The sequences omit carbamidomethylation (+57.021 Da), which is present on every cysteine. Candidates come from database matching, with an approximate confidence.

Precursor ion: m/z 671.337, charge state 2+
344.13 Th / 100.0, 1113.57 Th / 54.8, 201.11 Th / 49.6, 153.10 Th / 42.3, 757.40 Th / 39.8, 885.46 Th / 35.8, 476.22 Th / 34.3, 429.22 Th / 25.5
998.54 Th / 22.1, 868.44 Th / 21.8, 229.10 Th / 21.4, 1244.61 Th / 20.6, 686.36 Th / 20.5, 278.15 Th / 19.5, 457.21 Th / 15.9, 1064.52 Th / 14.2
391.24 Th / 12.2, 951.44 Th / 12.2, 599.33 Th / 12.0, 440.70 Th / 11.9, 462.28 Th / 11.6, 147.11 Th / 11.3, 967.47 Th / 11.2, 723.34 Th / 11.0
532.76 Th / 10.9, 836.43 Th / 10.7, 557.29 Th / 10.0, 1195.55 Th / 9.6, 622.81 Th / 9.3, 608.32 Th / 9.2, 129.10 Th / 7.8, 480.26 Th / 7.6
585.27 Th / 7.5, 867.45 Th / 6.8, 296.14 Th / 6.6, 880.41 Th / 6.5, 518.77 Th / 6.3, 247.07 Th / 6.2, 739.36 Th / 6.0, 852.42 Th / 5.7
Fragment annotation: 147.11 -> y1; 278.15 -> y2; 391.24 -> y3; 599.33 -> y5; 686.36 -> y6; 757.40 -> y7; 885.46 -> y8; 998.54 -> y9; 1113.57 -> y10; 557.29 -> y10++; 1244.61 -> y11; 622.81 -> y11++; 229.10 -> b2; 344.13 -> b3; 457.21 -> b4; 585.27 -> b5; 880.41 -> b8; 440.70 -> b8++; 951.44 -> b9; 476.22 -> b9++; 1064.52 -> b10; 532.76 -> b10++; 129.10 -> y1-H2O; 867.45 -> y8-H2O; 868.44 -> y8-NH3; 201.11 -> a2; 429.22 -> a4; 247.07 -> internal-MD; 296.14 -> internal-ASH
Ranked matches: {"PMDIQASHALMK": "99%"}
PTMs: none
Elemental formula: C57H96N16O17S2
Calculated monoisotopic mass: 1340.6581 Da
Intensity explained: 83%
Bonds covered: 11 of 11
Taxon: Homo sapiens
Neutral mass: 1340.659 Da
Order not shown by the fragments: none

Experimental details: The sample was taken from Homo sapiens. Peptides were generated by digestion with trypsin. These are HCD spectra.